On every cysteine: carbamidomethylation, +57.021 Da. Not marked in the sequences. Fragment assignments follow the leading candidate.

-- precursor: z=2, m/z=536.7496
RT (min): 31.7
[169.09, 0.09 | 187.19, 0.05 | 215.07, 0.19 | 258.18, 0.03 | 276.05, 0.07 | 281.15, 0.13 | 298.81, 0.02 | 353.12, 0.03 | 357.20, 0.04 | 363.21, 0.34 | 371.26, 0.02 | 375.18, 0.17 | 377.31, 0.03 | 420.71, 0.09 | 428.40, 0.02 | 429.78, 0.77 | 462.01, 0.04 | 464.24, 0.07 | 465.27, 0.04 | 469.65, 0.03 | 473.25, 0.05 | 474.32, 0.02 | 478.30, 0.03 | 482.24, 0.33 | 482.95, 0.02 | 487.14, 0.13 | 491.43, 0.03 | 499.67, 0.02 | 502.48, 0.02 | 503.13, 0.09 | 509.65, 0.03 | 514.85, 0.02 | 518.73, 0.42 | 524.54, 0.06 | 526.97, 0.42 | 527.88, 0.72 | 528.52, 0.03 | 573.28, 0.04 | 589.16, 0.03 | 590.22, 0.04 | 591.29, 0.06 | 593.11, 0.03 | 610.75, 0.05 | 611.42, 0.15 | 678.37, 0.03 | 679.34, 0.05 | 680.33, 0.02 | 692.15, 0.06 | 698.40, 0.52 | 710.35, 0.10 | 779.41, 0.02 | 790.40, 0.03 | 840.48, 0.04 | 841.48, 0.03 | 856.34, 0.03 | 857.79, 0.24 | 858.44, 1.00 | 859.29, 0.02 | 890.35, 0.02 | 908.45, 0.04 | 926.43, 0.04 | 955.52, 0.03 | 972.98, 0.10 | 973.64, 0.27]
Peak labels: y4 (482.24), y5 +E (611.42), y6 +S (698.40), y7 +C (858.44), y7++ (429.78), y8 +D (973.64), y8++ (487.14), b2 +VD (215.07), b3 +C (375.18), b5 +SE (591.29), y4-H2O (464.24), y7-H2O (840.48), y7-H2O++ (420.71), y8-H2O (955.52), b3-H2O (357.20), b5-H2O (573.28), a2 (187.19), p-H2O++ (527.88), y7 isotope (859.29)
Sequences that fit:
* VDCSELSEK[Label:13C(6)] [99%]
PTMs: a heavy SILAC label on K9; Precursor error: -0.3 ppm; Matched intensity: 60%; Cleavages seen: 5 of 8; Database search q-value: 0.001; Protein: Heat shock protein 104 (HSP104, P31539); Residues: 641-649; Organism: Saccharomyces cerevisiae; Measured neutral mass: 1071.485 Da

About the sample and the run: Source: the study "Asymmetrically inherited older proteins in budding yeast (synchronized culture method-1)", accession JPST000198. Species of origin: Saccharomyces cerevisiae. Sample details: material: mother cells; treatment: alpha-factor synchronization; time: one cell cycle after G1 release; fraction: fraction 2. Proteolysis: trypsin. Run on LTQ Orbitrap. Fragment m/z values are accurate only to about 0.5.